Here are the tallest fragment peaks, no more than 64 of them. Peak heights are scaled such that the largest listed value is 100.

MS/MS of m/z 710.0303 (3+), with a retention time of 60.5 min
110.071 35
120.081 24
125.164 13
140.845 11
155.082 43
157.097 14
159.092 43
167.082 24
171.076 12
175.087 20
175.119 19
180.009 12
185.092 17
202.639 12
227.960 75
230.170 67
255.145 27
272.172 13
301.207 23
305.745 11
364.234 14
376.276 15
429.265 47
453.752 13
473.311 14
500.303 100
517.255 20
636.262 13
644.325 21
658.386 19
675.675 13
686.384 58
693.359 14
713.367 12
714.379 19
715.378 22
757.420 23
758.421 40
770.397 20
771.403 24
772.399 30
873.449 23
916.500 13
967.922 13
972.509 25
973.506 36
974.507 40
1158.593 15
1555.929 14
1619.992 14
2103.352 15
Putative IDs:
  [+229.1629]-AQAWATGGPSTTGPVGGMPR | confident
PTMs: a TMT 6/10/11-plex tag on the N-terminus
Chemical formula: C89[13C]4H147N26[15N]O28S
Calculated mass: 2127.0734 Da
Precursor error: -2.0 ppm
Cleavages seen: 10 of 19
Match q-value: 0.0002
Measured neutral mass: 2127.069 Da
Order not fixed by the main ion series: T6-G8, P9-T12, G13-V15, G16-M18
Explained peaks:
immonium W	159.09
y1	175.12
intact tag	230.17
y2-NH3	255.15
y2	272.17
b1	301.21
b2	429.27
b3	500.30
y5	517.26
a4	658.39
b4	686.38
b5	757.42
y8	770.40
b8	972.51

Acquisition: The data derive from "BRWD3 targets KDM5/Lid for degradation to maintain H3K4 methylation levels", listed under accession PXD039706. Organism: Drosophila melanogaster. Experimental condition: material: embryos; time: 18-24 h after egg laying; extract: anti-HA immunoprecipitation; mixed conditions: BRWD3-HA IP and Oregon-R control IP, 3 replicates each. The peptides come from proteins digested with trypsin. MS2 spectra: HCD, acquired on Orbitrap Fusion.